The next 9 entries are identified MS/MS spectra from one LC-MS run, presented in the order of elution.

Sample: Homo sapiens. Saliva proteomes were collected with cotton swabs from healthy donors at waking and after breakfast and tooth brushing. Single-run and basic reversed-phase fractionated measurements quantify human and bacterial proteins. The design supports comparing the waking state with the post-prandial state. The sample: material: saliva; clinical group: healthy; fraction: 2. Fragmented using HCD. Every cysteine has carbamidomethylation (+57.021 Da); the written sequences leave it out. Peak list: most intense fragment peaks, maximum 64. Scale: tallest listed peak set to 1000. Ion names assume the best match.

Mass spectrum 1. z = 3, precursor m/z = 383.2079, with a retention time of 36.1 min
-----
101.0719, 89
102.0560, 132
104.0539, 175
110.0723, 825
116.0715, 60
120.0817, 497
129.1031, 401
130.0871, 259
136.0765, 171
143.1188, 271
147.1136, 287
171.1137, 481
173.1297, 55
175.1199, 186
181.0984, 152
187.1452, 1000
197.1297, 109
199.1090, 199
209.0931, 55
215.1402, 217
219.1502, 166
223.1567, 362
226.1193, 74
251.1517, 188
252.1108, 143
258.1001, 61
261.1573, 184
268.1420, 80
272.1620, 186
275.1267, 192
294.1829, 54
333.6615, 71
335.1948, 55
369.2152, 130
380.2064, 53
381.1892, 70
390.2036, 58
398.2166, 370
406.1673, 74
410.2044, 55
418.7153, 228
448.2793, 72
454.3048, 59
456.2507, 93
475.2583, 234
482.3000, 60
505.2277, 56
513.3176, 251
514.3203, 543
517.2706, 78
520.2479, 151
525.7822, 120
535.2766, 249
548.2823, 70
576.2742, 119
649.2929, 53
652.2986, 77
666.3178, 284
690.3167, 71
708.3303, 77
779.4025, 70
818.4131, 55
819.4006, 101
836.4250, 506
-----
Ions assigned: 187.1452 internal TL-CO | 110.0723 Imm-H | 836.4250 y7 | 171.1137 a2 | 129.1031 y1-H2O | 398.2166 y3 | 147.1136 y1 | 666.3178 y5 | 130.0871 y1-NH3 | 535.2766 y4 | 475.2583 y8++ | 418.7153 y7++ | 215.1402 internal TL | 199.1090 b2 | 275.1267 internal HH | 272.1620 internal TLG | 261.1573 y2 | 104.0539 Imm-M | 181.0984 b2-H2O | 252.1108 internal HN | 369.2152 b4 | 525.7822 y9++ | 197.1297 internal TL-H2O | 819.4006 y7-NH3 | 268.1420 y4++ | 517.2706 y9-NH3++ | 406.1673 internal MHH | 333.6615 y5++ | 779.4025 y6 | 381.1892 y3-NH3 | 482.3000 b5 | 454.3048 a5 | 390.2036 y6++ | 410.2044 y7-NH3++ | 294.1829 b3-H2O | 380.2064 y3-H2O | 649.2929 y5-NH3
Hits:
1. PTLGIMHHNK 0.99
Chemical formula: C50H82N16O13S
Theoretical neutral mass: 1146.5968 Da
Precursor mass error: +4.4 ppm
Explained intensity: 66%
Organism: Homo sapiens

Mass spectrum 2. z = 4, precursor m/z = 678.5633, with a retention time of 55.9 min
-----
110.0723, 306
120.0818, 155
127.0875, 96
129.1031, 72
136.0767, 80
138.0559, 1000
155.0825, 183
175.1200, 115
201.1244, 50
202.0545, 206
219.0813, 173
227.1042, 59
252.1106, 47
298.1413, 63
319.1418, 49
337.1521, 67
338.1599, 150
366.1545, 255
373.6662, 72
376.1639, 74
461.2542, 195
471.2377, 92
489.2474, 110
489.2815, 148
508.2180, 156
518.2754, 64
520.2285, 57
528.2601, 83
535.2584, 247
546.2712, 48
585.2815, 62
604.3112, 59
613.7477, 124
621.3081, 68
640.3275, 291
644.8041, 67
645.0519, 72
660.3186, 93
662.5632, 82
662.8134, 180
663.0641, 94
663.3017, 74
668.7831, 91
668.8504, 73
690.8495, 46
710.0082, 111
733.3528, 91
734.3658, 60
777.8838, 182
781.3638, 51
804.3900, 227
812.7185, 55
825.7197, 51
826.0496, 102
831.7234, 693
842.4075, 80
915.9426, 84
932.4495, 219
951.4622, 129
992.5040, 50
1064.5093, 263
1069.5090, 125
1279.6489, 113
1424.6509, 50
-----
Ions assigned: 110.0723 Imm-H | 640.3275 y11++ | 1064.5093 y19++ | 535.2584 y9++ | 804.3900 y7 | 932.4495 y8 | 777.8838 y14++ | 662.8134 precursor-CH4SO++++ iso1 | 120.0818 Imm-F | 489.2815 y4 | 951.4622 y17++ | 1069.5090 y9 | 613.7477 b13-H2O++ | 175.1200 y1 | 1279.6489 y11 | 710.0082 y19+++ | 663.0641 precursor-CH4SO++++ iso2 | 733.3528 y6 | 915.9426 y16++ | 662.5632 precursor-CH4SO++++ | 842.4075 y15++ | 298.1413 internal PEA | 734.3658 y13++ | 604.3112 y5 | 520.2285 b7-CH4SO | 812.7185 y23+++ | 252.1106 internal GGH | 690.8495 y12++
Hits:
1. M(ox)GAGGGHPEAFESSTPLHQAEDSQVR 0.98
Chemical formula: C112H171N35O42S
Theoretical neutral mass: 2710.2042 Da
Precursor mass error: +7.3 ppm
Explained intensity: 43%
Organism: Homo sapiens

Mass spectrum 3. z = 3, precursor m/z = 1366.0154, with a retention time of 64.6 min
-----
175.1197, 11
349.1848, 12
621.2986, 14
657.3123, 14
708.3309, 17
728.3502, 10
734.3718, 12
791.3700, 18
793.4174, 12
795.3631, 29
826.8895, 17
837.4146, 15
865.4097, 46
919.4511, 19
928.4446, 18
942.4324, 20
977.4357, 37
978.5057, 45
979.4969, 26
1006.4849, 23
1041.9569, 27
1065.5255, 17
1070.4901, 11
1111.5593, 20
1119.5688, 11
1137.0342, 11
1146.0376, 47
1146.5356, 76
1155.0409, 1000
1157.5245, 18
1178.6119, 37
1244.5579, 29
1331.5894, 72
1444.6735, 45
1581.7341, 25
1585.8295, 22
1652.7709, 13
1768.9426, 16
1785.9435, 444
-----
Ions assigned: 1155.0409 y22++ | 1146.5356 y22-NH3++ | 1331.5894 y13 | 1146.0376 y22-H2O++ | 1444.6735 y14 | 977.4357 y19++ | 795.3631 y8 | 1244.5579 y12 | 1041.9569 y20++ | 1581.7341 y15 | 942.4324 y9 | 1157.5245 y11 | 791.3700 y15++ | 826.8895 y16++ | 708.3309 y7 | 621.2986 y6 | 1652.7709 y16 | 349.1848 y3 | 1070.4901 y10 | 175.1197 y1
Hits:
1. (carb)-VKTRLEQEIATYRRLLEGEDAHLSSSQFSSGSQSSR 0.90
Chemical formula: C171H279N55O62
Theoretical neutral mass: 4095.0370 Da
Precursor mass error: -3.1 ppm
Explained intensity: 65%
Organism: Homo sapiens

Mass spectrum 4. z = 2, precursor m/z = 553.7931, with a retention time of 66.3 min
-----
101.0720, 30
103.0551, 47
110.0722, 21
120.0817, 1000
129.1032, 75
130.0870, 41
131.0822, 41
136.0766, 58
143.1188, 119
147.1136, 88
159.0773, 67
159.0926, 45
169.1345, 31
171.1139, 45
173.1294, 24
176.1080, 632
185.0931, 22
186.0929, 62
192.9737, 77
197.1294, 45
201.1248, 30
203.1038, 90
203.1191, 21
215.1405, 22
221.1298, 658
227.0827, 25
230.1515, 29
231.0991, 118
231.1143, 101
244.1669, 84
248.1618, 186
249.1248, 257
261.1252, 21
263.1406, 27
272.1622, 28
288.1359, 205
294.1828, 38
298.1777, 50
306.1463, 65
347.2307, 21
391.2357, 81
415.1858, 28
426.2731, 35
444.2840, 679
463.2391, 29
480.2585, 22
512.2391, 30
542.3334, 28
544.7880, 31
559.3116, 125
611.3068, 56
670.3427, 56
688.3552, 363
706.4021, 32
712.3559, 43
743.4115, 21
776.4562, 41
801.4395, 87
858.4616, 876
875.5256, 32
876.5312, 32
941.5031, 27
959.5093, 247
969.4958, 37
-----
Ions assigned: 120.0817 Imm-F | 858.4616 y8 | 444.2840 y4 | 221.1298 a2 | 688.3552 y6 | 249.1248 b2 | 959.5093 y9 | 288.1359 b3-H2O | 248.1618 y2 | 559.3116 y5 | 143.1188 internal GI-CO | 231.1143 b2-H2O | 147.1136 y1 | 801.4395 y7 | 129.1032 y1-H2O | 159.0773 internal TG | 306.1463 b3 | 670.3427 y6-H2O | 298.1777 internal PVT | 171.1139 internal GI | 197.1294 internal PV | 131.0822 internal TG-CO | 130.0870 y1-NH3 | 426.2731 y4-H2O | 169.1345 internal PV-CO | 544.7880 precursor-H2O++ | 201.1248 internal VT | 230.1515 y2-H2O | 415.1858 internal GIED | 272.1622 internal TGI | 941.5031 y9-H2O | 173.1294 internal VT-CO | 480.2585 y9++ | 347.2307 y3
Hits:
1. FTGIEDPVTK 0.99
Chemical formula: C50H79N11O17
Theoretical neutral mass: 1105.5655 Da
Precursor mass error: +5.5 ppm
Explained intensity: 75%
Organism: Homo sapiens

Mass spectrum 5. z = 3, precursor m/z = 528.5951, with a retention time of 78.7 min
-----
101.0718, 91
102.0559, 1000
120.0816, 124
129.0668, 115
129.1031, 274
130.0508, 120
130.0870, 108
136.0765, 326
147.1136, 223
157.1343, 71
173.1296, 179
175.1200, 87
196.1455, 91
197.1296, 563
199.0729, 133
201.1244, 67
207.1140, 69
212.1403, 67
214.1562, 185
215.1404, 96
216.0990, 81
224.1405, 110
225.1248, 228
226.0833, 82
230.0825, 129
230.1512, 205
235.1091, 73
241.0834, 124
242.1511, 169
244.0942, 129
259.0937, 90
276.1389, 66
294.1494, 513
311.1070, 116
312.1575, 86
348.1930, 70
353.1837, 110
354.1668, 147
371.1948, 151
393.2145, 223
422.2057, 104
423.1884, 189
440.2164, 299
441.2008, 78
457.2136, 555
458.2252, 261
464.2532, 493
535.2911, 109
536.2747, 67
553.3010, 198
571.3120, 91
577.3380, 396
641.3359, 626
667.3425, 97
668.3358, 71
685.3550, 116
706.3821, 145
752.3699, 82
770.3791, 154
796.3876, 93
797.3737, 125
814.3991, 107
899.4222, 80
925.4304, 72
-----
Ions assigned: 102.0559 Imm-E | 641.3359 y5 | 457.2136 y3 | 294.1494 y2 | 464.2532 y4-CH4SO | 577.3380 y5-CH4SO | 136.0765 Imm-Y | 440.2164 b4-H2O | 129.1031 y1-H2O | 458.2252 b4 | 225.1248 b2-NH3 | 393.2145 y3-CH4SO | 147.1136 y1 | 230.1512 y2-CH4SO | 553.3010 b5-H2O | 214.1562 a2 | 173.1296 internal SL-CO | 242.1511 b2 | 770.3791 y6 | 371.1948 b3 | 354.1668 b3-NH3 | 706.3821 y6-CH4SO | 244.0942 internal NE | 797.3737 b7-NH3 | 241.0834 internal EE-H2O | 685.3550 b6 | 311.1070 internal YM(ox) | 224.1405 b2-H2O | 353.1837 b3-H2O | 130.0870 y1-NH3 | 814.3991 b7 | 667.3425 b6-H2O | 796.3876 b7-H2O | 101.0718 a1 | 571.3120 b5 | 259.0937 internal EE | 226.0833 internal NE-H2O | 752.3699 y6-H2O | 216.0990 internal NE-CO | 899.4222 y7 | 441.2008 b4-NH3 | 235.1091 internal AY | 925.4304 b8-H2O | 348.1930 internal LAY | 207.1140 internal AY-CO | 201.1244 internal SL | 276.1389 y2-H2O
Hits:
1. QIESLNEELAYM(ox)K 0.99
Chemical formula: C68H110N16O25S
Theoretical neutral mass: 1582.7549 Da
Precursor mass error: +5.4 ppm
Explained intensity: 81%

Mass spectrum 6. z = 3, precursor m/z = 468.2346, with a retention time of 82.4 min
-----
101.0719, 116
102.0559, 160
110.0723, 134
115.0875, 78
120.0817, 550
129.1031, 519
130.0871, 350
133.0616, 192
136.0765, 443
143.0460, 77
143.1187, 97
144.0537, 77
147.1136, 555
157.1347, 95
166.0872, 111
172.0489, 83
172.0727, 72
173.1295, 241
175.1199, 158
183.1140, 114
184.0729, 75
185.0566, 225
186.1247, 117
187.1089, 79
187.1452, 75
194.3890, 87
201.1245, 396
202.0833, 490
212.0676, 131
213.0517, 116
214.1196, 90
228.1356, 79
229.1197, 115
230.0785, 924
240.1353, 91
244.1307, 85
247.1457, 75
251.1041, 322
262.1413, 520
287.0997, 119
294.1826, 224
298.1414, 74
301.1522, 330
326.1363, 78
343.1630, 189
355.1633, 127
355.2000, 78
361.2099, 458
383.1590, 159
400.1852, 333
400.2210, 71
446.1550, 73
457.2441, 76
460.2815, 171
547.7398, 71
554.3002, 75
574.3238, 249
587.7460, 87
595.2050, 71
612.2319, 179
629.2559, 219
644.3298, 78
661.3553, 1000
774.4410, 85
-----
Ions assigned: 661.3553 y6 | 230.0785 b2 | 147.1136 y1 | 262.1413 y2 | 129.1031 y1-H2O | 202.0833 a2 | 361.2099 y3 | 201.1245 internal LS | 130.0871 y1-NH3 | 400.1852 b4 | 301.1522 internal SNV | 574.3238 y5 | 173.1295 internal LS-CO | 629.2559 b6 | 343.1630 b3 | 612.2319 b6-NH3 | 460.2815 y4 | 383.1590 b4-NH3 | 212.0676 b2-H2O | 287.0997 internal GND | 186.1247 internal NV-CO | 213.0517 b2-NH3 | 229.1197 internal DL | 183.1140 internal LS-H2O | 214.1196 internal NV | 774.4410 y7 | 244.1307 y2-H2O | 228.1356 internal NL | 644.3298 y12++ | 326.1363 b3-NH3 | 172.0727 internal GN | 400.2210 internal SNVV
Hits:
1. DNLGNDLSNVVDK 0.99
Chemical formula: C57H95N17O24
Theoretical neutral mass: 1401.6736 Da
Precursor mass error: +6.0 ppm
Explained intensity: 66%
Organism: Homo sapiens

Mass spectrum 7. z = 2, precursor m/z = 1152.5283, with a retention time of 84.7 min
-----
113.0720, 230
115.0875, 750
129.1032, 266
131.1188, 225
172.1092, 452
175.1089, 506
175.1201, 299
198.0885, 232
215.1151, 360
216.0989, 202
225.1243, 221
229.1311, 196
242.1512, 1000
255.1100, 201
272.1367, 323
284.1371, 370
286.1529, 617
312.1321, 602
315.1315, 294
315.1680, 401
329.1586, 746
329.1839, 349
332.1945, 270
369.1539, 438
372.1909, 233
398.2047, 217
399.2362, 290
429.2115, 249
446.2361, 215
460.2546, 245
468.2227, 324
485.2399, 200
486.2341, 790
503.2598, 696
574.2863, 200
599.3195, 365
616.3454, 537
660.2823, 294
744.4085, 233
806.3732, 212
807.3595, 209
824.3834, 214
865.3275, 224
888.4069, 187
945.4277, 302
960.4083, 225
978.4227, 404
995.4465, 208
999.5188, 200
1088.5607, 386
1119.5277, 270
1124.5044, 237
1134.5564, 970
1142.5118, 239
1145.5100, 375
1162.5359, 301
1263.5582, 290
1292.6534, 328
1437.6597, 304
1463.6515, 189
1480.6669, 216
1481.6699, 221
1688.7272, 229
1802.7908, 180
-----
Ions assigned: 242.1512 b2 | 486.2341 y6-NH3 | 329.1586 internal GGGR(cit) | 503.2598 y6 | 616.3454 y7 | 175.1089 y2 | 978.4227 b11-NH3 | 315.1680 y3-NH3 | 1145.5100 y13-NH3 | 599.3195 y7-NH3 | 215.1151 internal GR(cit) | 329.1839 b3 | 272.1367 internal GGR(cit) | 1162.5359 y13 | 332.1945 y3 | 429.2115 y5-NH3 | 1142.5118 b12 | 1124.5044 b12-H2O | 744.4085 y8 | 372.1909 y4-NH3 | 198.0885 internal QS-H2O | 1481.6699 y17 iso1 | 225.1243 b2-NH3 | 398.2047 b4-H2O | 1480.6669 y17 | 446.2361 y5 | 824.3834 b8 | 806.3732 b8-H2O | 807.3595 b8-NH3 | 995.4465 b11 | 216.0989 internal QS | 574.2863 b6 | 485.2399 b5-H2O | 1463.6515 y17-NH3
Hits:
1. LQSSSASYGGGFGGGSCQLGGGR(cit)GV 0.99
Chemical formula: C94H146N30O36S
Theoretical neutral mass: 2303.0237 Da
Precursor mass error: +8.0 ppm
Explained intensity: 53%
Organism: Homo sapiens

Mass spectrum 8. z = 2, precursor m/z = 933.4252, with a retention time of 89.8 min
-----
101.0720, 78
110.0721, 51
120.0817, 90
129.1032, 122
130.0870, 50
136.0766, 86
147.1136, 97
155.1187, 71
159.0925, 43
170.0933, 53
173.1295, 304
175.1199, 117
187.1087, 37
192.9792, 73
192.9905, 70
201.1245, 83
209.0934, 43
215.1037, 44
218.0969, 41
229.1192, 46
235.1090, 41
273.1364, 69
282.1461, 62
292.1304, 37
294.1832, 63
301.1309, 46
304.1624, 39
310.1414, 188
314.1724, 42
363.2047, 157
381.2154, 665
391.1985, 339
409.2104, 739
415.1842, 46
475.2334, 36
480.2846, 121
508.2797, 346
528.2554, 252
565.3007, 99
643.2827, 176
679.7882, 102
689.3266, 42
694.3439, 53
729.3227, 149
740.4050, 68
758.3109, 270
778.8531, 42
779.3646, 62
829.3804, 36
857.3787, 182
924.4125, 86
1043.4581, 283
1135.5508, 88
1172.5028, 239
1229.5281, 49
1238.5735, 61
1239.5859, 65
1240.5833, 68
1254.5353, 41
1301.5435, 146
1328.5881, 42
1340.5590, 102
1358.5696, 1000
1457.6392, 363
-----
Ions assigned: 1358.5696 y11 | 409.2104 b4 | 381.2154 a4 | 1457.6392 y12 | 508.2797 b5 | 391.1985 y3 | 173.1295 internal TV-CO | 1043.4581 y8 | 758.3109 y6 | 528.2554 y4 | 1172.5028 y9 | 310.1414 b3 | 857.3787 y7 | 643.2827 y5 | 729.3227 y12++ | 1301.5435 y10 | 480.2846 a5 | 679.7882 y11++ | 1340.5590 y11-H2O | 565.3007 b6 | 924.4125 precursor-H2O++ | 201.1245 internal TV | 101.0720 Imm-Q | 282.1461 a3 | 694.3439 b7 | 110.0721 Imm-H | 415.1842 internal VGEE | 215.1037 internal VD | 159.0925 Imm-W | 209.0934 b2 | 778.8531 y13++ | 304.1624 y2 | 187.1087 internal VD-CO | 292.1304 b3-H2O | 829.3804 y14++
Hits:
1. (pyro)-QPTVVGEEWVDDHSRE 0.99
Chemical formula: C80H116N22O30
Theoretical neutral mass: 1864.8228 Da
Precursor mass error: +7.0 ppm
Explained intensity: 78%
Organism: Homo sapiens

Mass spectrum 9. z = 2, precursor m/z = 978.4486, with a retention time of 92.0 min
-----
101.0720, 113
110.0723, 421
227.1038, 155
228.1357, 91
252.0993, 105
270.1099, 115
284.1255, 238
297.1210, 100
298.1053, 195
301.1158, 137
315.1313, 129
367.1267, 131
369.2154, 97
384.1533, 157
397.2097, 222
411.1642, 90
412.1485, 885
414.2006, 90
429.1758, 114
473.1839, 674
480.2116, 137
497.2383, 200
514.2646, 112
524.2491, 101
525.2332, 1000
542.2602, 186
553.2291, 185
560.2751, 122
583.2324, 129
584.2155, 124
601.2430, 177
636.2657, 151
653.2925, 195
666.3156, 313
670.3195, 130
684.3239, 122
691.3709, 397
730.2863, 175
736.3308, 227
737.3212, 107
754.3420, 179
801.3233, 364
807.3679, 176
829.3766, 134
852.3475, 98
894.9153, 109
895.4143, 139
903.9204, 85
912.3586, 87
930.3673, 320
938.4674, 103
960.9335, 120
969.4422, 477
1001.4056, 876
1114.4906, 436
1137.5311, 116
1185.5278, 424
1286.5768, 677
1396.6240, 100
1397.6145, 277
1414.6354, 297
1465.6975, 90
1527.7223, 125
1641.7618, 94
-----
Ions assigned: 525.2332 b5-NH3 | 412.1485 b4-NH3 | 1001.4056 y9 | 1286.5768 y12 | 473.1839 y4 | 969.4422 precursor-H2O++ | 1114.4906 y10 | 1185.5278 y11 | 110.0723 Imm-H | 801.3233 y7 | 930.3673 y8 | 1414.6354 y13 | 1397.6145 y13-NH3 | 298.1053 b3-NH3 | 653.2925 b6-NH3 | 542.2602 b5 | 754.3420 b7-NH3 | 601.2430 y5 | 730.2863 y6 | 895.4143 b17-NH3++ | 301.1158 internal N(deam)AN | 670.3195 b6 | 315.1313 b3 | 583.2324 y5-H2O | 1527.7223 y14 | 584.2155 y5-NH3 | 429.1758 b4 | 101.0720 a1 | 514.2646 a5 | 894.9153 b17-H2O++ | 938.4674 b9-NH3 | 524.2491 b5-H2O | 1396.6240 y13-H2O | 297.1210 b3-H2O | 1641.7618 y15 | 228.1357 internal NL | 414.2006 internal N(deam)ANL | 1465.6975 b14-H2O | 411.1642 b4-H2O | 912.3586 y8-H2O | 903.9204 b17++
Hits:
1. QN(deam)ANLQTAIAEAEQHGEM 0.98
Chemical formula: C79H126N24O32S
Theoretical neutral mass: 1954.8691 Da
Precursor mass error: +6.9 ppm
Explained intensity: 74%
Organism: Homo sapiens